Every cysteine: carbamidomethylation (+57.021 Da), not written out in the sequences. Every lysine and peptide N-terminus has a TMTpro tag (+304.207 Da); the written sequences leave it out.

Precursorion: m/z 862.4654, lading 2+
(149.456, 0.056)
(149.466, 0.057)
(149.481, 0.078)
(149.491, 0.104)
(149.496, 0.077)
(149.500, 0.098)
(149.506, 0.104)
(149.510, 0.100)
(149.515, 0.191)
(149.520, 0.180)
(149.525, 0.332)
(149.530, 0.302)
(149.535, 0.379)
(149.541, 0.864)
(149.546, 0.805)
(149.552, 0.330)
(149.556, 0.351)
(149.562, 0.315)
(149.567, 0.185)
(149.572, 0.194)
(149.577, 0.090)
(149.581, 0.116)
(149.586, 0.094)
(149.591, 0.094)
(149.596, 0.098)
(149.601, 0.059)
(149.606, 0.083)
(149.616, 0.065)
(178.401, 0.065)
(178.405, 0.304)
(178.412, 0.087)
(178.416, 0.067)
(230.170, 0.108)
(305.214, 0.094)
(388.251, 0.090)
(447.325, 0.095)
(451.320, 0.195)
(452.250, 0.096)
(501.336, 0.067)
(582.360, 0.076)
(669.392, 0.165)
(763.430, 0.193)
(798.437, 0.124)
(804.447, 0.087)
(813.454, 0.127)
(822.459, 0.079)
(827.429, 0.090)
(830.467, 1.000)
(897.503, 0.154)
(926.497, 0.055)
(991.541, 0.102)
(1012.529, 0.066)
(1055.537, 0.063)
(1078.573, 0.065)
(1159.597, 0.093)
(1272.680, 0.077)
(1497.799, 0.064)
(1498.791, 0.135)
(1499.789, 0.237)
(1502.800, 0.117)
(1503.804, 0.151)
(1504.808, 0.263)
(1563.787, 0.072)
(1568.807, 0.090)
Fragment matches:
  451.32 y1 +K
  582.36 y2 +M
  669.39 y3 +S
  798.44 y4 +E
  897.50 y5 +V
  1012.53 y6 +D
  1159.60 y7 +F
  1272.68 y8 +I
  452.25 b1 +M[Oxidation]
  827.43 b4 +IFD
  926.50 b5 +V
  1055.54 b6 +E
  501.34 b2-64
  763.43 b4-64
  991.54 b6-64
  1078.57 b7-64
  830.47 parent-64(2+)
  305.21 tag ion
Sequences that fit:
#1 M[Oxidation]IFDVESMK (very likely, 90%)
Elemental formula: C64[13C]14H128N12[15N]4O22S2
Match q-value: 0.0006
Protein: Poly [ADP-ribose] polymerase 1 (PARP1, P09874)
Position in protein: 675-683
Species: Homo sapiens
Order not shown by the fragments: none

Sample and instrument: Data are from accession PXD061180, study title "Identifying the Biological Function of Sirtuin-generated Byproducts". The sample derives from Homo sapiens. The study asks whether O-acetyl-ADP-ribose, a byproduct of sirtuin deacetylation, and related metabolites bind proteins. HCT116 cell lysates were treated with water or each metabolite, heated over a temperature gradient, and the soluble proteome was quantified in one TMTpro multiplex using a proteome integral solubility (PISA) assay. The runs are basic reversed-phase fractions of that single multiplex. For digestion, trypsin was used. Data were collected with HCD fragmentation on Orbitrap Fusion Lumos.